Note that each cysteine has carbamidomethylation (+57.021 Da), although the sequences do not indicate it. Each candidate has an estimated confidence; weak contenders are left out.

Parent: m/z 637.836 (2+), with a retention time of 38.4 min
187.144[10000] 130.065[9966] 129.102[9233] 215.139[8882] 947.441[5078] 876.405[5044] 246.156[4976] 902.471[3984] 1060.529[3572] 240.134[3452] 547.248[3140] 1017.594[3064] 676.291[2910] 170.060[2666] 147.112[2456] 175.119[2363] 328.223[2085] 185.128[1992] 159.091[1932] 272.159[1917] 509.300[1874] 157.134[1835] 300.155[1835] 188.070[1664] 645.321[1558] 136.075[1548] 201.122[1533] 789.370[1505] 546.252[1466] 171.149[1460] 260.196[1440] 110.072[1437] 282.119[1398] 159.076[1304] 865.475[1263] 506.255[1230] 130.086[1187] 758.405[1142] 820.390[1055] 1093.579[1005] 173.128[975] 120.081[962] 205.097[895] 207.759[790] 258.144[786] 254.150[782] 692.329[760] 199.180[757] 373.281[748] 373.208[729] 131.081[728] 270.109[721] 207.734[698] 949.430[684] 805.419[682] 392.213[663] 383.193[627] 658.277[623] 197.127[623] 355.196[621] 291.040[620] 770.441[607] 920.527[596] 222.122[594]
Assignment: TLLASIEGEDAR
How sure: 0.50
Alternative assignments: TLLASLEGEDAR [0.50]
Precursor neutral mass: 1273.657 Da
Assignments for the leading candidate:
187.144[10000][a2] 130.065[9966][?] 129.102[9233][?] 215.139[8882][b2] 947.441[5078][y9] 876.405[5044][y8] 246.156[4976][y2] 902.471[3984][?] 1060.529[3572][y10] 240.134[3452][?] 547.248[3140][y5] 1017.594[3064][?] 676.291[2910][y6] 170.060[2666][?] 147.112[2456][?] 175.119[2363][y1] 328.223[2085][b3] 185.128[1992][?] 159.091[1932][?] 272.159[1917][internal LAS] 509.300[1874][?] 157.134[1835][?] 300.155[1835][internal IEG] 188.070[1664][?] 645.321[1558][?] 136.075[1548][?] 201.122[1533][?] 789.370[1505][y7] 546.252[1466][?] 171.149[1460][?] 260.196[1440][?] 110.072[1437][?] 282.119[1398][?] 159.076[1304][?] 865.475[1263][?] 506.255[1230][?] 130.086[1187][?] 758.405[1142][?] 820.390[1055][?] 1093.579[1005][?] 173.128[975][?] 120.081[962][?] 205.097[895][?] 207.759[790][?] 258.144[786][?] 254.150[782][internal LAS-H2O] 692.329[760][?] 199.180[757][?] 373.281[748][?] 373.208[729][?] 131.081[728][?] 270.109[721][?] 207.734[698][?] 949.430[684][?] 805.419[682][?] 392.213[663][?] 383.193[627][?] 658.277[623][y6-H2O] 197.127[623][b2-H2O] 355.196[621][?] 291.040[620][?] 770.441[607][?] 920.527[596][?] 222.122[594][?]

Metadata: Proteins were cut into peptides with trypsin. Acquisition details: instrument Q Exactive, fragmentation HCD.